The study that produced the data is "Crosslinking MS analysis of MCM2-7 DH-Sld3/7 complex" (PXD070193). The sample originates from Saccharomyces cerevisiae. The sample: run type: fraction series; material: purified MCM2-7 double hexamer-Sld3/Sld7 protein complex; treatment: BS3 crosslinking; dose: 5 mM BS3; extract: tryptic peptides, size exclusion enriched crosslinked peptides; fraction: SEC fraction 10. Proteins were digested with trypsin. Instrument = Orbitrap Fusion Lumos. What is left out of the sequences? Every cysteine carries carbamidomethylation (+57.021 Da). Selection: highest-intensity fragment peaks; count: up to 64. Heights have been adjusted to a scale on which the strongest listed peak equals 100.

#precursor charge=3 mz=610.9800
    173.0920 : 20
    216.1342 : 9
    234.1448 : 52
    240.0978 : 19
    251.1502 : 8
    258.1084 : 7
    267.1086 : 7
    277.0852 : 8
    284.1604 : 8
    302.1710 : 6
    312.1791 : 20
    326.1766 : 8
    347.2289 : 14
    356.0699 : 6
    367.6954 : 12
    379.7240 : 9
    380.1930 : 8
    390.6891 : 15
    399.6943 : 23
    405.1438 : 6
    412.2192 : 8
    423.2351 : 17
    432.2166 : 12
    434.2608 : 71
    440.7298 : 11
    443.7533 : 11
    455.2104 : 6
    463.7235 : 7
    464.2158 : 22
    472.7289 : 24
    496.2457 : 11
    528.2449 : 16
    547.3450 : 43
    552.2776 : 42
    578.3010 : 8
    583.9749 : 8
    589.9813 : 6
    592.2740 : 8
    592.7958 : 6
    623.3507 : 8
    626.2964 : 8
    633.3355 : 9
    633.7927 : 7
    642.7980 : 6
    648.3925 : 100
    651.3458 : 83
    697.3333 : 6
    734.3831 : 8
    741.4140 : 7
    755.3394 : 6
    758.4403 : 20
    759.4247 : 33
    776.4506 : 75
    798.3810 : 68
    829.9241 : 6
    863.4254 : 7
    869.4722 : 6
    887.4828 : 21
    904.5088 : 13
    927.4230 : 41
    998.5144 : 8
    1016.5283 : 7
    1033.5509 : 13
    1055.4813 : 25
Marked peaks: y2 234.1448; y3 347.2289; y4 434.2608; y5 547.3450; y6 648.3925; y7 776.4506; y8 904.5088; y9 1033.5509; y14^2 829.9241; b2 173.0920; b4 423.2351; b5 552.2776; b6 651.3458; b6^2 326.1766; b7 798.3810; b7^2 399.6943; b8 927.4230; b8^2 464.2158; b9 1055.4813; b9^2 528.2449; b10^2 592.2740; b11^2 642.7980; y2-H2O 216.1342; y7-H2O 758.4403; y7-NH3 759.4247; y7-H2O^2 379.7240; y8-NH3 887.4828; y8-H2O^2 443.7533; y9-NH3 1016.5283; b6-H2O 633.3355; b7-CH4SO 734.3831; b7-H2O^2 390.6891; b8-CH4SO 863.4254; b8-H2O^2 455.2104; b11-H2O^2 633.7927; a6 623.3507; int. EQ-H2O 240.0978; int. IH 251.1502; int. EQ 258.1084; int. HE 267.1086; int. M(ox)E 277.0852; int. TIS-H2O 284.1604; int. TIS 302.1710; int. IHE 380.1930; int. M(ox)EQ 405.1438
Proposed peptides:
1. TAIHEVM(ox)EQQTISISK (99%)
Modifications: oxidation on M7
Matched intensity: 85%
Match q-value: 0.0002
Measured neutral mass: 1829.918 Da